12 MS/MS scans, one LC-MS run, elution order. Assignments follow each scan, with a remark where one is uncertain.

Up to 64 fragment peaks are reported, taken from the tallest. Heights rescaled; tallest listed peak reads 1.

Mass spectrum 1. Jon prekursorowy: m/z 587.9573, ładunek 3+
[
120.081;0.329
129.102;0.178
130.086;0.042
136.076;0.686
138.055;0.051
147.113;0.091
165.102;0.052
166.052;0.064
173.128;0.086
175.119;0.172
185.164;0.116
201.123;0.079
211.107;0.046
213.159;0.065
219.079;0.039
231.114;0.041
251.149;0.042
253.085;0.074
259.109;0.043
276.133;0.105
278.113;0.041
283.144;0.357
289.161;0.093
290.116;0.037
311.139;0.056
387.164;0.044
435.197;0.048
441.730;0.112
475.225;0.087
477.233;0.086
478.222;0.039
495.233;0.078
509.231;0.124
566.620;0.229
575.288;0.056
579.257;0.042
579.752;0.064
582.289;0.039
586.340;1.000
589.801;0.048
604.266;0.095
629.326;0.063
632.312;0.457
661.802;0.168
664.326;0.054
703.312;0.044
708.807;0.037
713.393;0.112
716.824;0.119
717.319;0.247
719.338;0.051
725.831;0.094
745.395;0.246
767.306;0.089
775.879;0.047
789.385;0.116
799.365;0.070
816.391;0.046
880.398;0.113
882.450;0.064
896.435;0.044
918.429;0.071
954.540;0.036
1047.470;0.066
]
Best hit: LN[-17.0265]SHM[+15.9949]NALHLGSQANR (leaning)
Ion assignments: 175.119: y1+, 211.107: b2+, 289.161: y2+, 435.197: b4+, 441.730: y8++, 509.231: b9++, 566.620: precursor-CH4SO+++, 575.288: y5+, 632.312: y6+, 664.326: y12++, 703.312: b7-CH4SO+, 745.395: y7+, 767.306: b7+, 880.398: b8+, 882.450: y8+

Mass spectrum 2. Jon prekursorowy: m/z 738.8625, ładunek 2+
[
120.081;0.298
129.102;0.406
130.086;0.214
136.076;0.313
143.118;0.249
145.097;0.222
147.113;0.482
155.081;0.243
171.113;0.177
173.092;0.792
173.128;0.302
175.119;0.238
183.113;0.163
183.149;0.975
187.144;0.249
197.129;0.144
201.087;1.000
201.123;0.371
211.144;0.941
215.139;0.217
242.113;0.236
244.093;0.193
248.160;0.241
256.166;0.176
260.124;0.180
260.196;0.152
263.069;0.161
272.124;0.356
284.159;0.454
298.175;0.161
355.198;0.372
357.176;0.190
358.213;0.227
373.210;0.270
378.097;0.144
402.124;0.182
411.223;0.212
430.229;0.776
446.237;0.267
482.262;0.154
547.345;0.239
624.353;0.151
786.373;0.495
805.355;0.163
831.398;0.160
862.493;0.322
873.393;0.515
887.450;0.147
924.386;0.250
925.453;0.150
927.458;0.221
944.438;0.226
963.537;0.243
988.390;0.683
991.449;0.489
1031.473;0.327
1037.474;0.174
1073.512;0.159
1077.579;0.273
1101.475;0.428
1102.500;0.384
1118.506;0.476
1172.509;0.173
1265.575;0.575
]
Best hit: PLFSSASPQDSSPR as its M+1 isotope (fairly confident)
Backbone bonds with an ion: 8 of 13
Ion assignments: 120.081: Imm-F, 175.119: y1+, 183.149: a2+, 211.144: b2+, 272.124: internal-SSP, 358.213: b3+, 446.237: y4+, 786.373: y7+, 873.393: y8+, 944.438: y9+, 1031.473: y10+, 1101.475: y11-NH3+, 1118.506: y11+, 1265.575: y12+

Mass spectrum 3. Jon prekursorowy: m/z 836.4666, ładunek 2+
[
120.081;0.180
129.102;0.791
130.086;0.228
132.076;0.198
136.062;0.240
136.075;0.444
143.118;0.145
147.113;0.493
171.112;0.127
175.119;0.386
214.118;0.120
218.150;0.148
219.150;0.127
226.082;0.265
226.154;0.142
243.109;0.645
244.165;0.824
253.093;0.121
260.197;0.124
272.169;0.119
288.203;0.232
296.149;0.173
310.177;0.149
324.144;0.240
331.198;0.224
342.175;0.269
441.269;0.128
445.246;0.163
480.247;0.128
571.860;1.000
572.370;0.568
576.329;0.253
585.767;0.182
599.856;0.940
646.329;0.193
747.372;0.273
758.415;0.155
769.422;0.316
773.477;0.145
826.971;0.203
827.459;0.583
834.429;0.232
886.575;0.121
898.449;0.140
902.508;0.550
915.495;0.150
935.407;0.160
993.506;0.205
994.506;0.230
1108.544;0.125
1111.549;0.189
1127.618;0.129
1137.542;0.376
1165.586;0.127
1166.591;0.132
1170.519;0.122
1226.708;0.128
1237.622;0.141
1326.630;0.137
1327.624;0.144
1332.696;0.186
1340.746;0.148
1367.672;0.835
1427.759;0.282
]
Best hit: RQVLLYEPQVNSPK as its M+1 isotope (confident)
Backbone bonds with an ion: 7 of 13
Ion assignments: 129.102: y1-H2O+, 130.086: y1-NH3+, 136.075: Imm-Y, 147.113: y1+, 226.154: y2-H2O+, 244.165: y2+, 331.198: y3+, 342.175: internal-QVN, 445.246: y4+, 769.422: y7+, 773.477: b6+, 826.971: precursor-H2O++, 827.459: precursor-NH3++, 898.449: y8+, 902.508: b7+, 1127.618: b9+, 1226.708: b10+, 1340.746: b11+, 1427.759: b12+

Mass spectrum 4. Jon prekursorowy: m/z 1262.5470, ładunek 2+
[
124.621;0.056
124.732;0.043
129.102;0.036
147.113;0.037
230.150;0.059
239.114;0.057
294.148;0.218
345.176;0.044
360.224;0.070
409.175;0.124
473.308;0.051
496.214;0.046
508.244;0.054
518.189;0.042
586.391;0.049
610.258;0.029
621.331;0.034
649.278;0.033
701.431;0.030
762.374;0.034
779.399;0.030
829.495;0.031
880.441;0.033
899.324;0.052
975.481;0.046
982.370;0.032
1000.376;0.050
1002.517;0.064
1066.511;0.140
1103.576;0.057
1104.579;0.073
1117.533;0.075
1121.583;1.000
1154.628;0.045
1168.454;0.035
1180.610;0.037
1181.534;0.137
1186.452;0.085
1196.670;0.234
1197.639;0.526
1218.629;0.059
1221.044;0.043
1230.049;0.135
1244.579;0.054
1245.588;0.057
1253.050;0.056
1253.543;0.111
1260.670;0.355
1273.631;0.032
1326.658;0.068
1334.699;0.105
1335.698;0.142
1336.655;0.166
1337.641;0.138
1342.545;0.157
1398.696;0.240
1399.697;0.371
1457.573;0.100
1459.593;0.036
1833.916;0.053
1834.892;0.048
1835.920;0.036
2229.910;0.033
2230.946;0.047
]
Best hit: HTQENC[+57.0215]ETWGVN[+0.9840]GETGTLVDM[+15.9949]K as its M+1 isotope (fairly confident)
Backbone bonds with an ion: 15 of 21
Ion assignments: 129.102: y1-H2O+, 147.113: y1+, 230.150: y2-CH4SO+, 239.114: b2+, 294.148: y2+, 345.176: y3-CH4SO+, 409.175: y3+, 496.214: b4+, 508.244: y4+, 610.258: b5+, 621.331: y5+, 762.374: y7-NH3+, 779.399: y7+, 880.441: y8+, 899.324: b7+, 982.370: b8-H2O+, 1000.376: b8+, 1066.511: y10+, 1117.533: y11-CH4SO+, 1168.454: b9-H2O+, 1181.534: y11+, 1186.452: b9+, 1230.049: precursor-CH4SO++, 1273.631: y13-CH4SO+, 1342.545: b11+, 1457.573: b12+

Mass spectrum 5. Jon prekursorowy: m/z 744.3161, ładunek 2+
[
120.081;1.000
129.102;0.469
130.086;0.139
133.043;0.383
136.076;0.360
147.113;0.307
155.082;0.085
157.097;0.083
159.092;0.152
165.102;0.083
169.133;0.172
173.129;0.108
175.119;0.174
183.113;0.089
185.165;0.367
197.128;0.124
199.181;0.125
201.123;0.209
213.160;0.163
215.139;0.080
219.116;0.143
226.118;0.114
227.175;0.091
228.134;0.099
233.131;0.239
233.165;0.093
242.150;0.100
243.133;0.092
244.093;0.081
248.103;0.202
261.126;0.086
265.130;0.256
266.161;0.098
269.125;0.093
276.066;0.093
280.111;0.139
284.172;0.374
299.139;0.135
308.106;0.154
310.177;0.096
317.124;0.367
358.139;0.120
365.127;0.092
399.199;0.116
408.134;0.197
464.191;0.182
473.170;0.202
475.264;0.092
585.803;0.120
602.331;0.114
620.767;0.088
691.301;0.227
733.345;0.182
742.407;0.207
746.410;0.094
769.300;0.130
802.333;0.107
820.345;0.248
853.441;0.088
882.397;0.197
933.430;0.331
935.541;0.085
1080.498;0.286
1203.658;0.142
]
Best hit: [+43.0058]-GFC[+57.0215]FLEYEDHK (leaning)
Ion assignments: 120.081: Imm-F, 129.102: y1-H2O+, 130.086: y1-NH3+, 133.043: Imm-C(cam), 136.076: Imm-Y, 147.113: y1+, 248.103: b2+, 266.161: y2-H2O+, 284.172: y2+, 399.199: y3+, 408.134: b3+, 620.767: y9++, 691.301: y5+, 802.333: y6-H2O+, 820.345: y6+, 933.430: y7+, 1080.498: y8+

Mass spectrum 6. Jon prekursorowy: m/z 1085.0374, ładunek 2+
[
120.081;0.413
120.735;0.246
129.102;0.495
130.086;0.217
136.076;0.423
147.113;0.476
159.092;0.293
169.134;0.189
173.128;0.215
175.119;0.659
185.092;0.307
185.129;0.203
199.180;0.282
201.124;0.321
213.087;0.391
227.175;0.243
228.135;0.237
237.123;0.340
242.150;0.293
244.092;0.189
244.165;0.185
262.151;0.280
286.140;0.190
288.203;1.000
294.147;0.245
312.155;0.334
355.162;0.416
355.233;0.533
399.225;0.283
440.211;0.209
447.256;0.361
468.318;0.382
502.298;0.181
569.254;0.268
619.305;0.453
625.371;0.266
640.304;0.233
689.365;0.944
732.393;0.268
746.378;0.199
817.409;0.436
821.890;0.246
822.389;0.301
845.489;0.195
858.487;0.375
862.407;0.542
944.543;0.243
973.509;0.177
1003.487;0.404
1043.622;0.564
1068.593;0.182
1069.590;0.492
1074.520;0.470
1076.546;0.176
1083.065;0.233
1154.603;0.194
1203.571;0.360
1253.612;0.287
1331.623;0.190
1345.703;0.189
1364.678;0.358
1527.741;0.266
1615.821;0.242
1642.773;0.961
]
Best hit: LLDGIQDNYTFAQPGIQM[+15.9949]K as its M+1 isotope (tentative); else LLDGIQDN[+0.9840]YTFAQPGIQM[+15.9949]K (doubtful); else LLDGIQ[+0.9840]DNYTFAQPGIQM[+15.9949]K (doubtful)
Ion assignments under the best match: 120.081: Imm-F, 129.102: y1-H2O+, 130.086: y1-NH3+, 136.076: Imm-Y, 147.113: y1+, 199.180: a2+, 227.175: b2+, 294.147: y2+, 399.225: b4+, 625.371: y6-CH4SO+, 689.365: y6+

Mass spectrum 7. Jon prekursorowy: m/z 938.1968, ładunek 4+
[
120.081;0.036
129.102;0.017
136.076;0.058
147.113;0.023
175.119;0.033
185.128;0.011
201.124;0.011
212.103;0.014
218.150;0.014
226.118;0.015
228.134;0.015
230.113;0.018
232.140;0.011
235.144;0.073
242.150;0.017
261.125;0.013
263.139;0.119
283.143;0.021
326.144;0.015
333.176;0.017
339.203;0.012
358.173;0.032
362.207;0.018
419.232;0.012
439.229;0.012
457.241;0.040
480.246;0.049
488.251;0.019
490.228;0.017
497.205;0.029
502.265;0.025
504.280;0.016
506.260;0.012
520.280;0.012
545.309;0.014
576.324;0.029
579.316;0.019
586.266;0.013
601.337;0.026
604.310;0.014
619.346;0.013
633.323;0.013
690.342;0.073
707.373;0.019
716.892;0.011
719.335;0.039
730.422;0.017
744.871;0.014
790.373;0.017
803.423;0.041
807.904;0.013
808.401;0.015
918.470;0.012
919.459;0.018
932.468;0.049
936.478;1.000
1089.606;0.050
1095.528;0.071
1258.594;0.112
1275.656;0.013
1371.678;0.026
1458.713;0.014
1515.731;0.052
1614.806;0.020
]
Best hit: YFNPTGAHASGC[+57.0215]IGEDPQGIPNN[+0.9840]LM[+15.9949]PYVSQVAIGR as its M+2 isotope (doubtful); else YFN[+0.9840]PTGAHASGC[+57.0215]IGEDPQGIPNNLM[+15.9949]PYVSQVAIGR as its M+2 isotope (doubtful); else YFNPTGAHASGC[+57.0215]IGEDPQGIPN[+0.9840]NLM[+15.9949]PYVSQVAIGR as its M+2 isotope (doubtful); else YFNPTGAHASGC[+57.0215]IGEDPQGIPNNLM[+15.9949]PYVSQVAIGR as its M+3 isotope (doubtful)
Ion assignments under the best match: 120.081: Imm-F, 136.076: Imm-Y, 175.119: y1+, 232.140: y2+, 283.143: a2+, 545.309: y10++, 730.422: y7+, 1089.606: y10+

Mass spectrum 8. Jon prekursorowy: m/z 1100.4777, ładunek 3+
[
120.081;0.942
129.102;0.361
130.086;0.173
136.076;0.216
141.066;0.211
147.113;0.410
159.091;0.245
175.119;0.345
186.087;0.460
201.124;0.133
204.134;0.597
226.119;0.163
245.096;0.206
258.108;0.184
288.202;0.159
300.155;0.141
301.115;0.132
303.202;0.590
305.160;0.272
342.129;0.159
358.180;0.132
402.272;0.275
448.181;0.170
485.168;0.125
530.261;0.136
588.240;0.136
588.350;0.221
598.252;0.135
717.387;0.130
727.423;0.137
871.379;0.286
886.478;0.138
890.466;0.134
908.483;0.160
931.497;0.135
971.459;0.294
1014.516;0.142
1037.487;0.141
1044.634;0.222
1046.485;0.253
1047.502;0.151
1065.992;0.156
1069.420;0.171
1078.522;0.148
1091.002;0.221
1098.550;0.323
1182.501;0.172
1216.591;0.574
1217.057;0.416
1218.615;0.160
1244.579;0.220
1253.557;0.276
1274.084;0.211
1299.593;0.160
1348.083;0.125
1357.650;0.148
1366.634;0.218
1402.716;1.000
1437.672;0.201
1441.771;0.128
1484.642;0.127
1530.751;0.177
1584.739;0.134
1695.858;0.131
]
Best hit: GGAFDGTM[+15.9949]N[+0.9840]GPFGHGYGEGAGEGIDDVEWVVGK (tentative)
Ion assignments: 120.081: Imm-F, 129.102: y1-H2O+, 130.086: y1-NH3+, 136.076: Imm-Y, 147.113: y1+, 159.091: Imm-W, 186.087: b3+, 204.134: y2+, 258.108: internal-EGA, 300.155: internal-EGI, 303.202: y3+, 402.272: y4+, 448.181: b5+, 588.240: b7-H2O+, 588.350: y5+, 717.387: y6+, 931.497: y8+, 1037.487: y20++, 1065.992: y21++, 1274.084: y25++, 1530.751: y15+

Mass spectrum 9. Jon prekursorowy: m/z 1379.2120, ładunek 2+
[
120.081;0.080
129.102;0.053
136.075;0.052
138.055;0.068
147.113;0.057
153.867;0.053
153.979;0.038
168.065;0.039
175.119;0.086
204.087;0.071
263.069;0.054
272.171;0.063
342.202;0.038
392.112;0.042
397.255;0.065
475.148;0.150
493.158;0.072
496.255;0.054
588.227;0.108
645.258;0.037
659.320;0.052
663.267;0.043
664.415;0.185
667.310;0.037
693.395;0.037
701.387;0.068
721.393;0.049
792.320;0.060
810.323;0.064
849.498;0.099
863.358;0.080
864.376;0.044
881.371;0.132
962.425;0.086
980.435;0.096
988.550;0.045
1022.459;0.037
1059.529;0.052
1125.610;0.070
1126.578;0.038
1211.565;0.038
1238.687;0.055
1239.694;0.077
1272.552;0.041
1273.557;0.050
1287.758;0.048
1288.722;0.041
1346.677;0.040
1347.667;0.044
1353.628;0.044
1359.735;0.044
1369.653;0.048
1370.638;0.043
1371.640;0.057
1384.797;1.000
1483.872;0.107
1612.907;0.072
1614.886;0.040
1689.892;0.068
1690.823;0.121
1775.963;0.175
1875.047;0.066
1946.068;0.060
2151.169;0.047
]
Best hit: DM[+15.9949]ETIGFAVYEVPPELVGQPAVHLK as its M+2 isotope (confident)
Backbone bonds with an ion: 15 of 24
Ion assignments: 120.081: Imm-F, 129.102: y1-H2O+, 136.075: Imm-Y, 147.113: y1+, 263.069: b2+, 342.202: internal-ELV, 392.112: b3+, 397.255: y3+, 475.148: b4-H2O+, 493.158: b4+, 588.227: b5-H2O+, 645.258: b6-H2O+, 663.267: b6+, 664.415: y6+, 792.320: b7-H2O+, 810.323: b7+, 849.498: y8+, 863.358: b8-H2O+, 881.371: b8+, 962.425: b9-H2O+, 980.435: b9+, 1272.552: b11+, 1273.557: b11+ isotope, 1287.758: y12+, 1353.628: b12-H2O+, 1371.640: b12+, 1384.797: y13+, 1483.872: y14+, 1612.907: y15+, 1775.963: y16+, 1875.047: y17+, 1946.068: y18+

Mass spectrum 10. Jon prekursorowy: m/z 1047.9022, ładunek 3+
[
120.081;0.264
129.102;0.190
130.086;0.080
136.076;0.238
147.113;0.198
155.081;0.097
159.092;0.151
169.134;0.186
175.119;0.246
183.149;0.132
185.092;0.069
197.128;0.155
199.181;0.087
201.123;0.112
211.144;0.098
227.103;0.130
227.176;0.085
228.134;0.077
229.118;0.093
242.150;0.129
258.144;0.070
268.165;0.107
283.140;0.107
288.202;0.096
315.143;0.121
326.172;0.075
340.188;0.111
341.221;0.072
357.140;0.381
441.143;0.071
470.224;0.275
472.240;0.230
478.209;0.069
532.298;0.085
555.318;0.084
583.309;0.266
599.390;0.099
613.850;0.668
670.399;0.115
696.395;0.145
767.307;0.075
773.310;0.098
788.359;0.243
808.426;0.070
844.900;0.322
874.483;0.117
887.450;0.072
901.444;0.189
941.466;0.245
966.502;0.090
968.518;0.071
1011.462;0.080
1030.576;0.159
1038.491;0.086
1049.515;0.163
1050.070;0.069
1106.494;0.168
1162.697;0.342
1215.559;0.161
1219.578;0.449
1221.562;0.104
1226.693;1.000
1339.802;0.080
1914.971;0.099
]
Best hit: VHSPEGC[+57.0215]PEILPSGDLLIPVGVM[+15.9949]QPLTLR as its M+1 isotope (fairly confident)
Backbone bonds with an ion: 11 of 28
Ion assignments: 175.119: y1+, 288.202: y2+, 340.188: internal-PEI, 357.140: internal-PSGD, 470.224: internal-PSGDL, 583.309: internal-PSGDLL, 599.390: y5+, 613.850: y11++, 670.399: y12++, 788.359: b15++, 844.900: b16++, 874.483: y7+, 901.444: b17++, 1030.576: y9+, 1106.494: b10+, 1162.697: y11-CH4SO+, 1219.578: b11+, 1226.693: y11+, 1914.971: b18+

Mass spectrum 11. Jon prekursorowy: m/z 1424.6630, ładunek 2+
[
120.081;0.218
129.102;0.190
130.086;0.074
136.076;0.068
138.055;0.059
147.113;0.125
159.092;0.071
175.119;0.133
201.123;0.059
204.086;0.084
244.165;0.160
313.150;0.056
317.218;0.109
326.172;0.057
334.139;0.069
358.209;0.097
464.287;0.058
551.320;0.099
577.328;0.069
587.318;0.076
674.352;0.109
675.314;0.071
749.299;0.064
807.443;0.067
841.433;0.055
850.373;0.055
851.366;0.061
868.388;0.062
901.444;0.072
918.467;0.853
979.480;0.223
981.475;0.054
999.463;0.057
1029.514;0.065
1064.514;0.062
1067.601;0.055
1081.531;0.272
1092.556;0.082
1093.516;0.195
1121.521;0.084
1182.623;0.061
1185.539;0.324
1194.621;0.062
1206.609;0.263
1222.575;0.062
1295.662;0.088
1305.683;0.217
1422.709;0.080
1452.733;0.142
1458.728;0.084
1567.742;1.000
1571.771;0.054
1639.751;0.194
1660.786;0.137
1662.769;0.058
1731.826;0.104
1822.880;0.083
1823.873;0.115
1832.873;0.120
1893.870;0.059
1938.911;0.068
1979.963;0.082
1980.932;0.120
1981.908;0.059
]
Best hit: SLSTFM[+15.9949]NAFTASDYTLYPFSTQNPK as its M+1 isotope (confident)
Backbone bonds with an ion: 15 of 24
Ion assignments: 120.081: Imm-F, 129.102: y1-H2O+, 130.086: y1-NH3+, 136.076: Imm-Y, 147.113: y1+, 201.123: b2+, 244.165: y2+, 358.209: y3+, 587.318: y5+, 674.352: y6+, 675.314: internal-PFSTQN, 850.373: b8-H2O+, 851.366: b8-NH3+, 868.388: b8+, 901.444: y8-NH3+, 918.467: y8+, 981.475: y17-H2O++, 1064.514: y9-NH3+, 1081.531: y9+, 1194.621: y10+, 1295.662: y11+, 1458.728: y12+, 1660.786: y14+, 1731.826: y15+, 1832.873: y16+, 1979.963: y17+

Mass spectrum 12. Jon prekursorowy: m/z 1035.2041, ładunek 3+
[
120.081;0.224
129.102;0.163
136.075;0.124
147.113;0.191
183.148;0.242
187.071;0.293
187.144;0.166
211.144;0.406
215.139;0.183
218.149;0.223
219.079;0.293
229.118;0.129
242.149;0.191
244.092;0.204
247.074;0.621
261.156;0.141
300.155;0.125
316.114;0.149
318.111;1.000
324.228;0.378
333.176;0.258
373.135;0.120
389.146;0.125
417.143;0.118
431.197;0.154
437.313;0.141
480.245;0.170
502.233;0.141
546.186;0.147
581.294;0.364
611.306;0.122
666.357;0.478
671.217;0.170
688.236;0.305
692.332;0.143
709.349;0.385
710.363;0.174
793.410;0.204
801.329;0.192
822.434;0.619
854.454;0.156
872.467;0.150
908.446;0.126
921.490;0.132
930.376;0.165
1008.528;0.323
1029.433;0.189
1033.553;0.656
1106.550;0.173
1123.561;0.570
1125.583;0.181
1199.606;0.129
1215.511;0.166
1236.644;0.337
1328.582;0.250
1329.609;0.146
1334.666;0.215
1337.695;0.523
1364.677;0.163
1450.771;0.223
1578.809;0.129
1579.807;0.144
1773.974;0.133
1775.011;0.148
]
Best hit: DAEENEIEVEGLPLLITLDSVLQTFDAK as its M+2 isotope (confident)
Backbone bonds with an ion: 21 of 27
Ion assignments: 120.081: Imm-F, 129.102: y1-H2O+, 147.113: y1+, 183.148: internal-LP-CO, 187.071: b2+, 187.144: internal-IT-CO, 211.144: internal-LP, 215.139: internal-IT, 218.149: y2+, 229.118: internal-EV, 242.149: internal-LQ, 244.092: internal-EN, 300.155: internal-EGL, 316.114: b3+, 324.228: internal-LPL, 333.176: y3+, 373.135: internal-EEN, 437.313: internal-LPLL, 480.245: y4+, 581.294: y5+, 671.217: b6-NH3+, 688.236: b6+, 692.332: y6-NH3+, 709.349: y6+, 801.329: b7+, 822.434: y7+, 921.490: y8+, 930.376: b8+, 1008.528: y9+, 1029.433: b9+, 1106.550: y10-NH3+, 1123.561: y10+, 1215.511: b11+, 1236.644: y11+, 1328.582: b12+, 1337.695: y12+, 1450.771: y13+, 1773.974: y16+

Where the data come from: The sample was obtained from Homo sapiens. Experimental condition: strain: SUM159; material: cancer cells; resistance: MZ1-resistant; extract: total proteome. The digesting enzyme was trypsin. The spectra were recorded with HCD fragmentation.